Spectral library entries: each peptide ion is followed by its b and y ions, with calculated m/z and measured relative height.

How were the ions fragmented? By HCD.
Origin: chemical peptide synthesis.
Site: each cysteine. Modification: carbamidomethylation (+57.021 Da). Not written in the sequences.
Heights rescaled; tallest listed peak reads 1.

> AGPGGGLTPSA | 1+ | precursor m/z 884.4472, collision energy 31
* 177.0870|0.080 = y2
* 274.1397|0.545 = y3
* 340.1616|0.159 = b5
* 375.1874|0.409 = y4
* 397.1830|0.250 = b6
* 510.2671|0.568 = b7
* 611.3148|1.000 = b8
* 756.3887|0.386 = y9
* 795.3995|0.102 = b10
* 813.4101|0.068 = y10

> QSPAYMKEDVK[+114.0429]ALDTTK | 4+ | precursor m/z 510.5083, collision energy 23
* 147.1128|0.060 = y1
* 216.0979|0.110 = b2
* 248.1605|0.020 = y2
* 289.1632|0.020 = y5^2+
* 349.2082|0.130 = y3
* 384.1878|0.030 = b4
* 445.7507|0.240 = y7^2+
* 464.2351|0.310 = y4
* 464.5590|0.090 = b11^3+
* 468.2182|0.020 = b8^2+
* 488.2380|0.050 = b12^3+
* 495.2849|0.200 = y8^2+
* 498.2607|0.160 = y12^3+
* 525.7317|0.050 = b9^2+
* 547.2511|0.030 = b5
* 552.6152|0.190 = y13^3+
* 575.2659|0.130 = b10^2+
* 576.2942|0.150 = y14^3+
* 577.3192|0.430 = y5
* 608.6451|1.000 = y15^3+
* 617.3197|0.030 = y10^2+
* 631.6401|0.030 = b16^3+
* 637.6558|0.140 = y16^3+
* 648.3563|0.630 = y6
* 678.2916|0.030 = b6
* 681.3672|0.130 = y11^2+
* 746.8875|0.130 = y12^2+
* 828.4191|0.070 = y13^2+
* 863.9376|0.030 = y14^2+
* 890.4942|0.020 = y7

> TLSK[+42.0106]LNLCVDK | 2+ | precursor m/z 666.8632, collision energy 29
* 147.1128|0.110 = y1
* 215.1390|0.350 = b2
* 262.1397|0.150 = y2
* 302.1711|0.050 = b3
* 361.2082|0.070 = y3
* 472.2766|0.040 = b4
* 516.2813|0.100 = y8^2+
* 521.2388|0.190 = y4
* 559.7974|0.270 = y9^2+
* 585.3607|0.030 = b5
* 616.3394|0.050 = y10^2+
* 748.3658|0.480 = y6
* 812.4876|0.030 = b7
* 861.4499|0.670 = y7
* 1031.5554|0.200 = y8
* 1118.5874|1.000 = y9
* 1186.6136|0.010 = b10

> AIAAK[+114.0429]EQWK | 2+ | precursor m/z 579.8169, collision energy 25
* 147.1128|0.140 = y1
* 185.1284|0.450 = b2
* 256.1656|0.240 = b3
* 327.2027|0.060 = b4
* 333.1921|0.120 = y2
* 416.7192|0.070 = y5^2+
* 452.2378|0.150 = y6^2+
* 461.2507|0.070 = y3
* 487.7563|0.950 = y7^2+
* 544.2984|0.140 = y8^2+
* 569.3406|0.070 = b5
* 590.2933|0.210 = y4
* 698.3832|0.030 = b6
* 826.4418|0.050 = b7
* 832.4312|0.290 = y5
* 903.4683|0.400 = y6
* 974.5054|1.000 = y7
* 1012.5211|0.090 = b8

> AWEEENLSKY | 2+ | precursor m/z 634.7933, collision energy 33
* 182.0812|0.180 = y1
* 258.1237|0.850 = b2
* 310.1761|0.270 = y2
* 387.1663|0.110 = b3
* 397.2082|0.250 = y3
* 510.2922|0.110 = y4
* 516.2089|0.040 = b4
* 624.3351|0.140 = y5
* 645.2515|0.040 = b5
* 753.3777|0.190 = y6
* 872.3785|0.040 = b7
* 882.4203|0.410 = y7
* 1011.4630|1.000 = y8

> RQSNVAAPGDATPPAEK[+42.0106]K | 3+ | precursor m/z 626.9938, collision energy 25
* 293.1588|0.020 = b5^2+
* 307.6790|0.010 = y5^2+
* 317.2183|0.030 = y2
* 328.6774|0.120 = b6^2+
* 356.2054|0.460 = y6^2+
* 364.1959|0.060 = b7^2+
* 406.7292|0.060 = y7^2+
* 412.7223|0.010 = b8^2+
* 486.2419|0.020 = b4
* 498.7465|0.070 = b10^2+
* 534.2651|0.130 = b11^2+
* 576.7984|0.720 = y11^2+
* 584.7889|0.190 = b12^2+
* 585.3104|0.150 = b5
* 612.3170|0.080 = y12^2+
* 614.3508|0.080 = y5
* 656.3475|0.200 = b6
* 711.4036|0.810 = y6
* 727.3846|1.000 = b7
* 812.4512|0.130 = y7
* 881.4588|0.020 = b9
* 883.4883|0.040 = y8
* 996.4857|0.050 = b10
* 998.5153|0.030 = y9
* 1055.5367|0.040 = y10
* 1067.5228|0.060 = b11
* 1152.5895|0.130 = y11
* 1168.5706|0.170 = b12
* 1223.6266|0.010 = y12

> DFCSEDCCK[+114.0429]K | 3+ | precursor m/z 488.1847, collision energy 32
* 147.1128|0.390 = y1
* 263.1026|0.440 = b2
* 355.1596|0.060 = y4^2+
* 389.2507|0.330 = y2
* 412.6731|0.060 = y5^2+
* 423.1333|0.190 = b3
* 477.1944|0.040 = y6^2+
* 520.7104|0.240 = y7^2+
* 549.2814|0.480 = y3
* 600.7258|0.370 = y8^2+
* 639.2079|0.040 = b5
* 709.3120|0.630 = y4
* 824.3389|1.000 = y5
* 953.3815|0.440 = y6
* 1040.4136|0.340 = y7

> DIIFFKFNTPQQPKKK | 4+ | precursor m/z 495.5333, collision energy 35
* 147.1128|0.520 = y1
* 229.1183|1.000 = b2
* 250.6814|0.070 = y4^2+
* 275.2078|0.240 = y2
* 342.2024|0.110 = b3
* 403.3027|0.040 = y3
* 427.2664|0.480 = y7^2+
* 448.5980|0.190 = y11^3+
* 477.7902|0.140 = y8^2+
* 489.2708|0.030 = b4
* 497.6208|0.280 = y12^3+
* 500.3555|0.630 = y4
* 534.8116|0.120 = y9^2+
* 546.6436|0.640 = y13^3+
* 584.3383|0.380 = y14^3+
* 608.3458|0.600 = y10^2+
* 636.3392|0.040 = b5
* 672.3933|0.620 = y11^2+
* 745.9276|0.580 = y12^2+
* 756.4727|0.070 = y6
* 819.4617|0.330 = y13^2+
* 853.5254|0.420 = y7
* 954.5731|0.050 = y8
* 1068.6160|0.070 = y9
* 1215.6844|0.080 = y10

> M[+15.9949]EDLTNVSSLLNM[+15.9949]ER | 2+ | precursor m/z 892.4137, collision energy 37
* 175.1190|0.290 = y1
* 277.0853|0.590 = b2
* 304.1616|0.080 = y2
* 392.1122|1.000 = b3
* 451.1969|0.070 = y3
* 505.1963|0.120 = b4
* 565.2399|0.150 = y4
* 606.2440|0.050 = b5
* 678.3239|0.110 = y5
* 791.4080|0.050 = y6
* 819.3553|0.030 = b7
* 878.4400|0.090 = y7
* 965.4720|0.320 = y8
* 1064.5405|0.080 = y9
* 1178.5834|0.090 = y10
* 1279.6311|0.080 = y11
* 1392.7151|0.020 = y12

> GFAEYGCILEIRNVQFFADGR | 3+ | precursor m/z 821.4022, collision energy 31
* 175.1190|0.043 = y1
* 205.0972|0.457 = b2
* 232.1404|0.598 = y2
* 276.1343|0.293 = b3
* 347.1674|0.043 = y3
* 405.1768|0.087 = b4
* 418.2045|0.043 = y4
* 565.2729|0.033 = y5
* 568.2402|0.022 = b5
* 605.3098|0.087 = y10^2+
* 661.8518|0.250 = y11^2+
* 712.3413|0.076 = y6
* 726.3731|0.163 = y12^2+
* 782.9152|0.304 = y13^2+
* 839.4572|0.185 = y14^2+
* 840.3999|0.087 = y7
* 919.4725|0.228 = y15^2+
* 939.4683|0.076 = y8
* 947.9833|1.000 = y16^2+
* 1029.5149|0.902 = y17^2+
* 1053.5112|0.033 = y9
* 1094.0363|0.370 = y18^2+
* 1129.5548|0.293 = y19^2+

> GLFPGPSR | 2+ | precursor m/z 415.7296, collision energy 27
* 171.1128|0.090 = b2
* 175.1190|0.010 = y1
* 257.1426|0.560 = y5^2+
* 318.1812|0.040 = b3
* 330.6768|0.160 = y6^2+
* 359.2037|0.050 = y3
* 415.2340|0.020 = b4
* 416.2252|0.220 = y4
* 513.2780|1.000 = y5
* 660.3464|0.110 = y6